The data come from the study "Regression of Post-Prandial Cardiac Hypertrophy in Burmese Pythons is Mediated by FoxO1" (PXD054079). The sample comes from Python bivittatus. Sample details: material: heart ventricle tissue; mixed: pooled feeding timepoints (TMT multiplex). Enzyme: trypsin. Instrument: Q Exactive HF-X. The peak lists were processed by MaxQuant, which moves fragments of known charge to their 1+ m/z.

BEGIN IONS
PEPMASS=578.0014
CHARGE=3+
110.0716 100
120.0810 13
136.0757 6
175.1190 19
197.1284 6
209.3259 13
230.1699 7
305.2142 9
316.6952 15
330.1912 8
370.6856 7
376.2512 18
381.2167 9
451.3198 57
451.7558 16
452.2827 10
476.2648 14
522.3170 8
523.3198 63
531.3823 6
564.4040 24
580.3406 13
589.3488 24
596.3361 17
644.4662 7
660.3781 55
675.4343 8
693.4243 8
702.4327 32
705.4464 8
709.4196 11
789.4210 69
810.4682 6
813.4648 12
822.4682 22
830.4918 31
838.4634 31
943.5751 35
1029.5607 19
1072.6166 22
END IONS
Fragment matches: {"110.0716": "imm H", "120.0810": "imm F", "175.1190": "y1", "305.2142": "whole tag", "376.2512": "b1", "451.7558": "b5++", "476.2648": "y4", "523.3198": "b2", "589.3488": "y5", "596.3361": "y10-H2O++", "660.3781": "b3", "702.4327": "y6", "789.4210": "b4", "813.4648": "y7-NH3", "830.4918": "y7", "943.5751": "y8", "1072.6166": "y9"}
Peptide call: [+304.2071]-AFHELQLLMVAR (0.99)
Elemental formula: C73[13C]7H131N19[15N]2O19S
Calculated monoisotopic mass: 1730.9826 Da
Backbone bonds with an ion: 9 of 11
Protein: Glutamyl-tRNA(Gln) amidotransferase subunit A, mitochondrial (QRSL1, A0A9F2MYK7)
Position in protein: 484-495
Taxon: Python bivittatus
Measured neutral mass: 1730.982 Da